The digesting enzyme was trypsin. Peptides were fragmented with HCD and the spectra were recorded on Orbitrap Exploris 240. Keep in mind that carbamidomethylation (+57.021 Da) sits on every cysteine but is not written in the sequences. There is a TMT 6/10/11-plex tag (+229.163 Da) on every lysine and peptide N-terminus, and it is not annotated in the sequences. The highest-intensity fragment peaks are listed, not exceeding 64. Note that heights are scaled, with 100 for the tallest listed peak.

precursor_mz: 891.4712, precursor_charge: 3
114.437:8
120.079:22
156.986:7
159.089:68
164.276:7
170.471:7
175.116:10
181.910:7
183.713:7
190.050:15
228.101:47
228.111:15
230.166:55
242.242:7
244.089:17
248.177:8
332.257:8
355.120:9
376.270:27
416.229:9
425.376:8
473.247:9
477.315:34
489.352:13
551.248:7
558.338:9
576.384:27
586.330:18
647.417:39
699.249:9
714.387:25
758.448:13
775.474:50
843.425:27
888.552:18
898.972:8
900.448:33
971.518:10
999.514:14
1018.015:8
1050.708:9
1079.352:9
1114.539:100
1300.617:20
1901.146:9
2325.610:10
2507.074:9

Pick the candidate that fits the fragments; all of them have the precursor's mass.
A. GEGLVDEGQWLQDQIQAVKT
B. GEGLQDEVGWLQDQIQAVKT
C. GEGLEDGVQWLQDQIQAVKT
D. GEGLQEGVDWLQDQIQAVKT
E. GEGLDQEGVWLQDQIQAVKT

Pick D, GEGLQEGVDWLQDQIQAVKT.

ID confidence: near certain
Annotation: 1114.54 = b9; 159.09 = imm(W); 230.17 = whole tag; 775.47 = y5; 647.42 = y4; 477.32 = y2; 900.45 = b7; 576.38 = y3; 843.43 = b6; 714.39 = b5; 1300.62 = b10; 586.33 = b4; 888.55 = y6; 244.09 = int. QD; 999.51 = b8; 758.45 = y5-17; 971.52 = a8; 473.25 = b3; 558.34 = a4; 416.23 = b2